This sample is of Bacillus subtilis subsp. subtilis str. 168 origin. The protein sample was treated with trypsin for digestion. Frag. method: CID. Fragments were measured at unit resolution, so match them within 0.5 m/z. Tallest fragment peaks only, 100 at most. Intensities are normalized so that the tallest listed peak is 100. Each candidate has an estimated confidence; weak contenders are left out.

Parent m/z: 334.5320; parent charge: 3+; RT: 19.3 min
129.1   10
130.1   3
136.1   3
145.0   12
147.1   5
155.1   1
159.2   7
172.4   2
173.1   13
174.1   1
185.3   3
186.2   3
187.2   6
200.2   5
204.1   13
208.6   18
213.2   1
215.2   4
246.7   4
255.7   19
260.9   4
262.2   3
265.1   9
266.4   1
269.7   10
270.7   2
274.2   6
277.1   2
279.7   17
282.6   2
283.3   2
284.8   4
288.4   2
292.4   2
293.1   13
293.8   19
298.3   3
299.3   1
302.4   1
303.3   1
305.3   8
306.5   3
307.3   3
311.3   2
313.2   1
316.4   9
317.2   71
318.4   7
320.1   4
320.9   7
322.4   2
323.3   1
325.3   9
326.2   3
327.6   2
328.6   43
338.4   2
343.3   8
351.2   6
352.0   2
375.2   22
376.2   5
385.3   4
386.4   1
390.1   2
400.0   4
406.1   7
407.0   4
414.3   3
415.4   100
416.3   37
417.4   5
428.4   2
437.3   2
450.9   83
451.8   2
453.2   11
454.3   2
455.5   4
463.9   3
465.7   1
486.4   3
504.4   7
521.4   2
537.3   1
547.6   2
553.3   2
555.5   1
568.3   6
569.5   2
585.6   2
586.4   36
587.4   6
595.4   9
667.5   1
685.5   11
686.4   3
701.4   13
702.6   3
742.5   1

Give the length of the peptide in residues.
Peptide length = 10 residues.

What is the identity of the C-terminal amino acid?
Lysine, written K.

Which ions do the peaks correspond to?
{"y1 +K": 147.1, "y2 +G": 204.1, "y3 +I": 317.2, "y4 +V": 416.3, "y4^2+": 208.6, "y5^2+ +M": 274.2, "y7 +PG": 701.4, "y7^2+": 351.2, "y8^2+ +K": 415.4, "y9^2+ +A": 450.9, "b2 +TA": 173.1, "b6": 586.4, "b6^2+": 293.8, "b7 +V": 685.5, "b7^2+": 343.3, "y1-18": 129.1, "y2-17": 187.2, "b6-18": 568.3, "a2": 145.0, "p-18^3+": 328.6, "y4 iso1": 417.4, "b6-18 iso1": 569.5, "b7 iso1": 686.4, "y7 iso1": 702.6}

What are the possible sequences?
TAKPGMVIGK
Match confidence: 99%

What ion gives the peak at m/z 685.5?
m/z 685.5 is b7: the first 7 residues (TAKPGMV), charge 1+.